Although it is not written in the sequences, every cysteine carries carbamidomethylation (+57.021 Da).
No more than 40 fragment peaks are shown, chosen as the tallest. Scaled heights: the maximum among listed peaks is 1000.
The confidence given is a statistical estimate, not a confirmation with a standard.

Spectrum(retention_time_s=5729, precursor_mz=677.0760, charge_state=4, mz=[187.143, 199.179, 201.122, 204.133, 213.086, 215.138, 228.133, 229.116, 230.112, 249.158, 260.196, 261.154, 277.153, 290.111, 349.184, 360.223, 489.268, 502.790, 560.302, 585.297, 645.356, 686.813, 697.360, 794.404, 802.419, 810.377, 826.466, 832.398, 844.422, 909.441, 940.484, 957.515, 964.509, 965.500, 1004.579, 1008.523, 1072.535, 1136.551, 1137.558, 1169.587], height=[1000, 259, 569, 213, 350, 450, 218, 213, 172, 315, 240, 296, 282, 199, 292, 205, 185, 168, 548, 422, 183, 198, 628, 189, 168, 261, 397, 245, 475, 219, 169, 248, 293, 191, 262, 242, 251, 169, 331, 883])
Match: KMTIWGN(deam)HSSTQYPDIFHAEVGGK selected as M+1
Estimated confidence: 85%
Molecular formula: C121H178N32O37S
Matched intensity: 64%
Ion assignments:
187.143: int. TI-CO
201.122: int. DI-CO
204.133: y2
213.086: int. PD
215.138: int. TI
229.116: int. DI
230.112: int. TQ
261.154: y3
349.184: y7++
360.223: y4
489.268: y5
560.302: y6
585.297: y11++
686.813: b12++
697.360: y7
832.398: b7
844.422: y8
940.484: y9-NH3
957.515: y9
1072.535: y10
1169.587: y11

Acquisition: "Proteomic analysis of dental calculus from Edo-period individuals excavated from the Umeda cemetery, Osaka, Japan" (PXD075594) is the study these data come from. Sample details: organism: Homo sapiens; material: dental calculus (archaeological). The digestion used trypsin. These are HCD spectra acquired on Q Exactive Plus.